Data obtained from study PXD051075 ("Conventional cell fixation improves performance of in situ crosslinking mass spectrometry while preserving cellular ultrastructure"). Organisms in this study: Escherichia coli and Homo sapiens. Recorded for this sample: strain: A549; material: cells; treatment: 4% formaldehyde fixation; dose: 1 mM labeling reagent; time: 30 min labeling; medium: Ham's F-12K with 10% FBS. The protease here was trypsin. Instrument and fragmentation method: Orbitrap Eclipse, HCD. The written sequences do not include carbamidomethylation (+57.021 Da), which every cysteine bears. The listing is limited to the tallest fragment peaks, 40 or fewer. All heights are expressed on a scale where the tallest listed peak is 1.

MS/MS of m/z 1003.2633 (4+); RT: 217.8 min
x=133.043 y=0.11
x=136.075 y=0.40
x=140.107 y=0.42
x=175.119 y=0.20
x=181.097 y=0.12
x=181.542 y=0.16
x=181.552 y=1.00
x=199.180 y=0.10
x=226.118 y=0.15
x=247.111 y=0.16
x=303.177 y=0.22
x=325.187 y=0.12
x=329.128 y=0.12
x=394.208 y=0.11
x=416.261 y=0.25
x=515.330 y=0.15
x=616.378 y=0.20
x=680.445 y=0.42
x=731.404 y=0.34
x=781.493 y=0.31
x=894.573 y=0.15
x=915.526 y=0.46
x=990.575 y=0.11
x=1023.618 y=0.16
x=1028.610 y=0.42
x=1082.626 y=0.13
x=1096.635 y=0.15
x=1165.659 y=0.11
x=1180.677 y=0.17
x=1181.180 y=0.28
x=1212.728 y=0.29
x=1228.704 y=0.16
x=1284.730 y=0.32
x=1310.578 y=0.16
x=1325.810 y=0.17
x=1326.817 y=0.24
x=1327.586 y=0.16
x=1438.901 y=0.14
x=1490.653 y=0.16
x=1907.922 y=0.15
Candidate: LLEGDGGPNTGGMGAYCPAPQVSNDLLLK(prop)IK(prop)DTVLQR - weak
Fragment annotation: 175.119 [y1+ +R] | 303.177 [y2+ +Q] | 416.261 [y3+ +L] | 515.330 [y4+ +V] | 616.378 [y5+ +T] | 731.404 [y6+ +D] | 915.526 [y7+ +K(prop)] | 1028.610 [y8+ +I] | 1212.728 [y9+ +K(prop)] | 1325.810 [y10+ +L] | 1438.901 [y11+ +L] | 1096.635 [y18++] | 1180.677 [y20++ +PA] | 1327.586 [b15+] | 1490.653 [b16+ +Y] | 1310.578 [b15-NH3+] | 199.180 [a2+] | 226.118 [PQ internal] | 325.187 [PQV internal] | 329.128 [CPA internal] | 394.208 [PAPQ internal] | 133.043 [imm(C(cam))] | 136.075 [imm(Y)] | 1181.180 [y20++ 13C] | 1326.817 [y10+ 13C]